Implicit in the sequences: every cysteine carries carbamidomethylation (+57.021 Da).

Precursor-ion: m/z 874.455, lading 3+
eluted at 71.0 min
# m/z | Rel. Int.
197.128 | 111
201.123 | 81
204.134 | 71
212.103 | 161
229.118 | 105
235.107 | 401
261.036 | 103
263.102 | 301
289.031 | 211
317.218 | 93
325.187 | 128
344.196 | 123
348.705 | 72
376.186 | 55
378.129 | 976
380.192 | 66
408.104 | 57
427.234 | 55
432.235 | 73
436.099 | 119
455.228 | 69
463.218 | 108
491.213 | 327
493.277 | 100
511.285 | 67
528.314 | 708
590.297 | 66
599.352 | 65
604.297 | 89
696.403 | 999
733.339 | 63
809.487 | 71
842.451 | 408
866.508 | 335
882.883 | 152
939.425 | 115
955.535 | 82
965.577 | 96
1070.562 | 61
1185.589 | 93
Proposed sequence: DFDLIEPVFYTTSQVGIPAPNLGK, confident
Molecular formula: C122H185N27O37; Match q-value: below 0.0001; From protein: Aspartate-semialdehyde dehydrogenase (asd, B6EIH6); Protein positions: 25-48
Annotated peaks:
204.134 y2
317.218 y3
528.314 y5
599.352 y6
696.403 y7
348.705 y7++
809.487 y8
866.508 y9
965.577 y10
263.102 b2
378.129 b3
491.213 b4
604.297 b5
733.339 b6
511.285 y5-NH3
235.107 a2
463.218 a4
197.128 PV internal
201.123 DL-CO internal
212.103 PN internal
229.118 DL internal
325.187 PNL internal
344.196 PVF internal
376.186 FDL internal
380.192 PAPN internal
493.277 PAPNL internal

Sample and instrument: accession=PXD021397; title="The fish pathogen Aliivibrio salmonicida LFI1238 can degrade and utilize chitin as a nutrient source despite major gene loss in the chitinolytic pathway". The specimen is from Aliivibrio salmonicida LFI1238. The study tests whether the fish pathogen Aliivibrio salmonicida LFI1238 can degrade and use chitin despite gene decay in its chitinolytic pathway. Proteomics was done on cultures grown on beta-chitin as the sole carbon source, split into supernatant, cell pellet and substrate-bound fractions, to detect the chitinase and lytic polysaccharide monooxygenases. Sample conditions: strain: LFI1238; medium: minimal medium with 1% beta-chitin as sole carbon source; time: mid-exponential phase. The peptides result from digestion with trypsin. Acquisition details: instrument Q Exactive, fragmentation HCD.